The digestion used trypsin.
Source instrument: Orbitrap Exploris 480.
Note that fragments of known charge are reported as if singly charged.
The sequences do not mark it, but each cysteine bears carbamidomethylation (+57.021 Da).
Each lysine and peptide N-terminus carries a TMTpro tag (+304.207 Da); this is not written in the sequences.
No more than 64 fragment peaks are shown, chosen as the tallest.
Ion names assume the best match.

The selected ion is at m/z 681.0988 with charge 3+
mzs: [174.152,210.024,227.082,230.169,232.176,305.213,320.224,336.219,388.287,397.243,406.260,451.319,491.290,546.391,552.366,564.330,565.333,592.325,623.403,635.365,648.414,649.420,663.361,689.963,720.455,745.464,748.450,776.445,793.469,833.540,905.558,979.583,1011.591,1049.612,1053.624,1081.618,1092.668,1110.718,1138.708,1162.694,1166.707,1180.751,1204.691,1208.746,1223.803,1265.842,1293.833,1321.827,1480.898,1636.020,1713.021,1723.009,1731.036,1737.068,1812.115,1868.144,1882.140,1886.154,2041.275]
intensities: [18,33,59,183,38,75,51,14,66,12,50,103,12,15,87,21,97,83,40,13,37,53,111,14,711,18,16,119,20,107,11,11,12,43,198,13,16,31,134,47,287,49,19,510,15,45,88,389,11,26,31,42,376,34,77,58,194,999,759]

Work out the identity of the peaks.
cleaved tag: 305.213
b1: 406.260
y1: 451.319
y2: 552.366
a3: 564.330
b3: 592.325
y3: 623.403
a4: 635.365
b4: 663.361
y7++: 689.963
y4: 720.455
b9++: 745.464
a5: 748.450
b5: 776.445
y5: 833.540
a6: 1180.751
b6: 1208.746
y6: 1265.842
a7: 1293.833
b7: 1321.827
y10: 1636.020
precursor: 2041.275

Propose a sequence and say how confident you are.
TGEAIKIPATK (0.99)